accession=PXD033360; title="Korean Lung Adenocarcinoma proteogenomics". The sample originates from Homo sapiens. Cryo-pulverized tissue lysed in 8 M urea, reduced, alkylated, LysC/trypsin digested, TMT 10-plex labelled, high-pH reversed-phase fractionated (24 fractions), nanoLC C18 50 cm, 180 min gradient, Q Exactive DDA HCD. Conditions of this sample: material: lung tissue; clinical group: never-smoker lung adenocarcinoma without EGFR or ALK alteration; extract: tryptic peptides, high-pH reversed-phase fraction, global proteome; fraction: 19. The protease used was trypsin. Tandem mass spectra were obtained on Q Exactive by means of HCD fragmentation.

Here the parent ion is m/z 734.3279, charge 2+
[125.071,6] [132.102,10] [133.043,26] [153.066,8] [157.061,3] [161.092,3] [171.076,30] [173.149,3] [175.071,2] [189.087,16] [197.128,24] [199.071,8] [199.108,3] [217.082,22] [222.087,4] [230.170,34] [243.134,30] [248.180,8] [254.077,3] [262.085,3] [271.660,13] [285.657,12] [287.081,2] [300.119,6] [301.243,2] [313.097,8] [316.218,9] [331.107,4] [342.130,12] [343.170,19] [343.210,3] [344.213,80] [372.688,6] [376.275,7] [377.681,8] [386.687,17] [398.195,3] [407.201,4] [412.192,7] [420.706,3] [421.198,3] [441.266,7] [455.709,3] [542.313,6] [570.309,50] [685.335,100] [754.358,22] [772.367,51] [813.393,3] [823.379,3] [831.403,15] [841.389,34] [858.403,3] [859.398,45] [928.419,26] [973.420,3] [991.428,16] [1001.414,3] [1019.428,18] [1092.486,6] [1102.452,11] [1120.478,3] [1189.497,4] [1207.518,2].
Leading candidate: [TMT6plex]-NPEDSSC[Carbamidomethyl]TSEI (very strong)
Chemical formula: C55[13C]4H95N14[15N]O26S; Theoretical neutral mass: 1466.6398 Da; Mass error: +1.0 ppm; Explained intensity: 74%; Bonds covered: 10 of 10; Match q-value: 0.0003; Protein match: ADP-ribosyl cyclase/cyclic ADP-ribose hydrolase 1 (CD38, P28907); Protein positions: 290-300; Order not fixed by the main ion series: none
Explained peaks: 685.34 (b4+), 344.21 (b1+), 772.37 (b5+), 570.31 (b3+), 859.40 (b6+), 230.17 (tag ion), 841.39 (b6-H2O+), 243.13 (y2-H2O+), 171.08 (int(TS-H2O)), 133.04 (immonium C(cam)), 754.36 (b5-H2O+), 217.08 (int(SE)), 1019.43 (b7+), 991.43 (a7+), 189.09 (int(TS)), 831.40 (a6+), 342.13 (int(PED)), 132.10 (y1+), 316.22 (a1+), 199.07 (int(SE-H2O)), 441.27 (b2+), 1092.49 (a8+), 542.31 (a3+), 1189.50 (b9-H2O+), 262.09 (int(C[Carbamidomethyl]T)), 1120.48 (b8+), 157.06 (int(SS-H2O)), 161.09 (int(TS-CO)), 1001.41 (b7-H2O+), 175.07 (int(SS)), 1207.52 (b9+)